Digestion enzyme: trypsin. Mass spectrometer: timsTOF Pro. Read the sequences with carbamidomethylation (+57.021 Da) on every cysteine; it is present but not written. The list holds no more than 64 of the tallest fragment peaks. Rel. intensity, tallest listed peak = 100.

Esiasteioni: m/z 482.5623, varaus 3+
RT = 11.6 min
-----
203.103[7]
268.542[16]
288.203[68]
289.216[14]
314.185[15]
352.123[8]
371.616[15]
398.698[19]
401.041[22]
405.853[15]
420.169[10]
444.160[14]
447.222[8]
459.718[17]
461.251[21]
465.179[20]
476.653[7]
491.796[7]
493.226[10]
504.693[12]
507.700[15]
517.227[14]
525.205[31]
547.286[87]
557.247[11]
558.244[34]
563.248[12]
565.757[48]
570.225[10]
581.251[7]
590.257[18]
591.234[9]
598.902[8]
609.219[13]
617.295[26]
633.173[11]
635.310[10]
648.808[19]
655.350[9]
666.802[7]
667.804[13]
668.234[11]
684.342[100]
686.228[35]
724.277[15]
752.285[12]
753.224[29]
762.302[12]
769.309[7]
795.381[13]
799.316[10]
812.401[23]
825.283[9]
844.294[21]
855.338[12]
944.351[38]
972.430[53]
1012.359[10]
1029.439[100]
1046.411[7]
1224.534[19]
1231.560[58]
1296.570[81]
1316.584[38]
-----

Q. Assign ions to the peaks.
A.
ion	m/z
y2+	288.203
y5+	547.286
y6+	684.342
y7+	812.401
y8+	972.430
y10++	565.757
y11+	1231.560
y12++	666.802
y7-NH3+	795.381
y10-NH3++	557.247

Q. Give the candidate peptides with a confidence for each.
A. LTTTGCQHSGDIR
How sure: very high

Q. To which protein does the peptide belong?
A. Prokaryotic RING finger family 4 (SAMN05444388_102283, A0A1M5IXD0), residues 564 to 576 (shared; other genes: 1).

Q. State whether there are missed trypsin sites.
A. There are none.

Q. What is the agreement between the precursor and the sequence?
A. Calculated m/z 482.5649 implies an error of -5.4 ppm.

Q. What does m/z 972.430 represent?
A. Ion: y8+. m/z: 972.430. Corresponds to the last 8 residues (CQHSGDIR), charge 1+.